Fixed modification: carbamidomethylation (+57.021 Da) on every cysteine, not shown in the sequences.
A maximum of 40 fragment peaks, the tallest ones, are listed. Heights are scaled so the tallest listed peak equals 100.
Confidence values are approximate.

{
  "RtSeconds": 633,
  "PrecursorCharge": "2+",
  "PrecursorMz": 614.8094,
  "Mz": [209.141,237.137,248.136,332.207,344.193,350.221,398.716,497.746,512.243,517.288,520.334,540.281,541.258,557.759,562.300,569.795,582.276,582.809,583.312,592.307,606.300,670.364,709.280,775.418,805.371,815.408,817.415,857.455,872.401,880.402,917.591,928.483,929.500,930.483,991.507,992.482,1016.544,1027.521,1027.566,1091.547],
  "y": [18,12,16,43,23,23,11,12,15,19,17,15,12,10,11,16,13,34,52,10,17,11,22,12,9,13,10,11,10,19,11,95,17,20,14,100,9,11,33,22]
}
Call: HVIGLQM[+15.9949]GSN[+0.9840]R
Match probability: 0.15
Could also be: HVIGLQ[+0.9840]M[+15.9949]GSNR (prob. 0.10); none of these (prob. 0.75)
Neutral mass: 1227.604 Da
Peak annotations, assuming the first: 209.141 (a2) | 237.137 (b2) | 332.207 (b3-H2O) | 350.221 (b3) | 520.334 (b5) | 582.809 (precursor-CH4SO^2) | 606.300 (precursor-NH3^2) | 709.280 (y6) | 815.408 (y8-CH4SO) | 928.483 (y9-CH4SO) | 992.482 (y9) | 1091.547 (y10)

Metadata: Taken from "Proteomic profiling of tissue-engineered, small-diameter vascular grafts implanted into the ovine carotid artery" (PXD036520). Derived from Ovis aries. Digestion was done with trypsin. Which instrument? timsTOF Pro.